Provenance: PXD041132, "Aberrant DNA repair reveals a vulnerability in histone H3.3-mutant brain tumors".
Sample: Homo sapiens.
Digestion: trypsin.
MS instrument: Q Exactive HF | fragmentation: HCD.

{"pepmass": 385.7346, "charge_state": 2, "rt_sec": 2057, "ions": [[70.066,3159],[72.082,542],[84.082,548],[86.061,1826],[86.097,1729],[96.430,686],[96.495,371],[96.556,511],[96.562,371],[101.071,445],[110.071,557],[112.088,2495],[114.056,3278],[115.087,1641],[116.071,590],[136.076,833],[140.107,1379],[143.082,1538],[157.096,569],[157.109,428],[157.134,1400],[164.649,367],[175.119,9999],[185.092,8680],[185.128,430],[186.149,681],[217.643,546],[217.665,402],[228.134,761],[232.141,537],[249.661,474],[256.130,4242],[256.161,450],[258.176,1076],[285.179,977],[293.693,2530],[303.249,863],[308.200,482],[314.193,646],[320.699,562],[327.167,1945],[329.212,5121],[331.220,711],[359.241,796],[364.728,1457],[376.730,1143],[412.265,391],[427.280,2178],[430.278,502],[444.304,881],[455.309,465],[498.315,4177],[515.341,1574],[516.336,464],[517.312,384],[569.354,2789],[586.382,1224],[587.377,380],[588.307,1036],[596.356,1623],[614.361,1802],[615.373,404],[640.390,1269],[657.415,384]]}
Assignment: [Acetyl]-AAAALRR 0.99
Mods: acetylation on the N-terminus | Formula: C32H59N13O9 | Precursor error: -1.6 ppm | Explained intensity: 76% | Bond coverage: 6 of 6 | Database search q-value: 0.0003 | Observed mass: 769.455 Da
Interpreted peaks: 86.06 a1; 86.10 immonium L/I; 112.09 immonium R-NH3; 114.06 b1; 115.09 internal AA-CO; 143.08 internal AA; 157.10 a2; 157.11 y1-H2O; 157.13 internal AL-CO; 175.12 y1; 185.09 b2; 185.13 internal AL; 228.13 a3; 249.66 y4-NH3++; 256.13 b3; 258.18 y4++; 285.18 y5-NH3++; 293.69 y5++; 314.19 y2-NH3; 320.70 y6-NH3++; 327.17 b4; 329.21 y6++; 331.22 y2; 376.73 precursor-H2O++; 412.27 internal AALR; 427.28 y3-NH3; 444.30 y3; 498.32 y4-NH3; 515.34 y4; 569.35 y5-NH3; 586.38 y5; 596.36 b6; 640.39 y6-NH3; 657.42 y6